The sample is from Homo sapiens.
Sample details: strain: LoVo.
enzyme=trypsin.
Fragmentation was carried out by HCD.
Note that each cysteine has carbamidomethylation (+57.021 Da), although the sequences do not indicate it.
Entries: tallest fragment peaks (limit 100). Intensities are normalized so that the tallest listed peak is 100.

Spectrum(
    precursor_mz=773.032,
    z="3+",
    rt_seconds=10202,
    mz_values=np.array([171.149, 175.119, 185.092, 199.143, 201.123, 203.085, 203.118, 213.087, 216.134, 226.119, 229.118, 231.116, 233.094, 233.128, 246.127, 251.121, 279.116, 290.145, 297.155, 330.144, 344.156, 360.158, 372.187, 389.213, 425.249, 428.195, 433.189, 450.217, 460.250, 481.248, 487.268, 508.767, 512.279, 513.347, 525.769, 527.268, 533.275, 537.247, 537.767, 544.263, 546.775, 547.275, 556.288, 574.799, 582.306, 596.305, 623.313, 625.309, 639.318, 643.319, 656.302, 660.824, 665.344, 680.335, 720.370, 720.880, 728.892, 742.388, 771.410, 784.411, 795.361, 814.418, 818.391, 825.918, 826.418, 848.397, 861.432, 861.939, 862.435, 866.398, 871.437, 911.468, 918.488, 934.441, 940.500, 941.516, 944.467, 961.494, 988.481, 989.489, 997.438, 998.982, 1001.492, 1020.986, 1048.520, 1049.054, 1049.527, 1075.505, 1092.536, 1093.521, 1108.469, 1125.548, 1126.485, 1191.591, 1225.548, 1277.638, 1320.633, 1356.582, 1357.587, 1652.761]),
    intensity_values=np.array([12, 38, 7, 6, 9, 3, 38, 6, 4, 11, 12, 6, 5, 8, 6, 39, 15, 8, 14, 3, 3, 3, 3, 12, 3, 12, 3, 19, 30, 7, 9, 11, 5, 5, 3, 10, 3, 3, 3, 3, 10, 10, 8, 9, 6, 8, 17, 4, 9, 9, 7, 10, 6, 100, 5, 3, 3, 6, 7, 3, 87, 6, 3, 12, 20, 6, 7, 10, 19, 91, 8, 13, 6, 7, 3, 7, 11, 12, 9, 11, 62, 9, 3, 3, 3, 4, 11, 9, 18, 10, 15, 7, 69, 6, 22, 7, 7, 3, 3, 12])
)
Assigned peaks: y1 at 175.119, y2 at 290.145, y3 at 389.213, y4 at 460.250, y5 at 623.313, y6 at 680.335, y7 at 795.361, y8 at 866.398, y9 at 997.438, y10 at 1126.485, y11 at 1225.548, y12 at 1356.582, y18++ at 934.441, b3 at 450.217, b4 at 537.247, b5 at 665.344, b9 at 961.494, b9++ at 481.248, b10 at 1092.536, b10++ at 546.775, b11 at 1191.591, b11++ at 596.305, b12 at 1320.633, b12++ at 660.824, y3-NH3 at 372.187, y8-H2O at 848.397, y10-H2O at 1108.469, y19-H2O++ at 989.489, b3-NH3 at 433.189, b9-NH3 at 944.467, b10-NH3 at 1075.505, b10-H2O++ at 537.767, internal VE-CO at 201.123, internal AM at 203.085, internal KS at 216.134, internal PGA at 226.119, internal VE at 229.118, internal MV at 231.116, internal PGAA at 297.155, internal MVE at 360.158, internal PGAAM at 428.195, internal PGAAMV at 527.268, b10++ isotope at 547.275, y12 isotope at 1357.587
Shortlist:
1. (carb)-FMKSKPGAAMVEMADGYAVDR (confidence 98%)
Mods: carbamylation on the N-terminus
Molecular formula: C99H157N27O31S3
Organism: Homo sapiens
Measured neutral mass: 2316.074 Da
Residues whose order the peaks leave open: F1-K3, P6-A9